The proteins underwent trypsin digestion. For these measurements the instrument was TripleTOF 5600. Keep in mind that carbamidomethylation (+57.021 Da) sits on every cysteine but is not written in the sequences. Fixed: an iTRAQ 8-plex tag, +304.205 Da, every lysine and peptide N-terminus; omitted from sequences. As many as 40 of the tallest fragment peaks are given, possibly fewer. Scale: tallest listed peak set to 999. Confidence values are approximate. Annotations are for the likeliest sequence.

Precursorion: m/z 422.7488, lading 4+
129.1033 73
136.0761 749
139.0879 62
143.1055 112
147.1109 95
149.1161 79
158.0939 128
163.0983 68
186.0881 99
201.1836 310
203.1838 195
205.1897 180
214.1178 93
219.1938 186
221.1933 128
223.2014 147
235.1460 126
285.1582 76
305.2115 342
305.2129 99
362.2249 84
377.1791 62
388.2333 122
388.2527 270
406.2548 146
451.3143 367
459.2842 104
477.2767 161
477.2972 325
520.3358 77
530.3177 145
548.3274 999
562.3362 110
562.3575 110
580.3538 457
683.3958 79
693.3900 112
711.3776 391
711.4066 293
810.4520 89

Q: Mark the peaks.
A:
451.3143: y1+
580.3538: y2+
406.2548: b1+
477.2972: b2+
548.3274: b3+
711.3776: b4+
810.4520: b5+
562.3362: y2-H2O+
459.2842: b2-H2O+
530.3177: b3-H2O+
693.3900: b4-H2O+
520.3358: a3+
683.3958: a4+
214.1178: int(VN)
377.1791: int(YVN)
136.0761: immonium Y
305.2115: whole tag

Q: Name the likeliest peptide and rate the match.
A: TAAYVNAIEK
Estimated confidence: 99%

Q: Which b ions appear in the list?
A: b1, b2, b3, b4 and b5.

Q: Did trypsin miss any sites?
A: It has none.

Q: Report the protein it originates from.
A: Glutamate dehydrogenase 1, mitochondrial (GLUD1, A0ABI7WMV6), residues 543 to 552.